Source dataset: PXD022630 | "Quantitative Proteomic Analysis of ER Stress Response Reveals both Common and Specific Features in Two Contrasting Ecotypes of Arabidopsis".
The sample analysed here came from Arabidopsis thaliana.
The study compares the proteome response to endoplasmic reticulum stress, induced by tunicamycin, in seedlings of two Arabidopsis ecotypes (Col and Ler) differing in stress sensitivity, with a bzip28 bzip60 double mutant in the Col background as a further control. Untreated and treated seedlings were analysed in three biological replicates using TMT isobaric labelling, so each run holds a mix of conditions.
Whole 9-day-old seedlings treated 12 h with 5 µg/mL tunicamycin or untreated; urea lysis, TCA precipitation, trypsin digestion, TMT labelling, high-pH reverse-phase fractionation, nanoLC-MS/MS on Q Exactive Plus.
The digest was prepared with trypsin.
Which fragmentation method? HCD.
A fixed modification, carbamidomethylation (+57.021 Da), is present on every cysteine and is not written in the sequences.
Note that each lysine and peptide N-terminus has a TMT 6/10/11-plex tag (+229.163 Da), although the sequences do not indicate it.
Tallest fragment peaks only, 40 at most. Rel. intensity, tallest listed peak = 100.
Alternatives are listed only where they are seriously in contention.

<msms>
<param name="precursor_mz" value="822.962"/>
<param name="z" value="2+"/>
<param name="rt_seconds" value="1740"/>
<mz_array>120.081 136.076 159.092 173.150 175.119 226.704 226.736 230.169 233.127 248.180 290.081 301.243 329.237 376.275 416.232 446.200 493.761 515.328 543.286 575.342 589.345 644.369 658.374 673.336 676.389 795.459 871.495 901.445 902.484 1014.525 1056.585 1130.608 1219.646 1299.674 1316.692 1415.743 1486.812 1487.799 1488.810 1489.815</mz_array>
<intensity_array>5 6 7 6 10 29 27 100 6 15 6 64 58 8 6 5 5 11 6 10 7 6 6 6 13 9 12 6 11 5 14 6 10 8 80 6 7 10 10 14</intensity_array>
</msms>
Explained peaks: 136.076 Y immonium; 175.119 y1; 230.169 whole tag; 301.243 a1; 329.237 b1; 446.200 internal-PYGQ; 515.328 y5; 589.345 b3; 644.369 y6; 871.495 y9; 902.484 b7; 1056.585 y11; 1130.608 b9; 1219.646 y12; 1299.674 y13-NH3; 1316.692 y13
Assignment: VPYGQGAVELVAGR
Estimated confidence: firm, 99%
Modified residues: only the fixed ones
Chemical formula: C71[13C]4H122N19[15N]O21
Theoretical neutral mass: 1643.9198 Da
Share of listed intensity explained: 64%
Measured neutral mass: 1643.909 Da
Residues whose order the peaks leave open: G4-Q5, G6-A7, L10-G13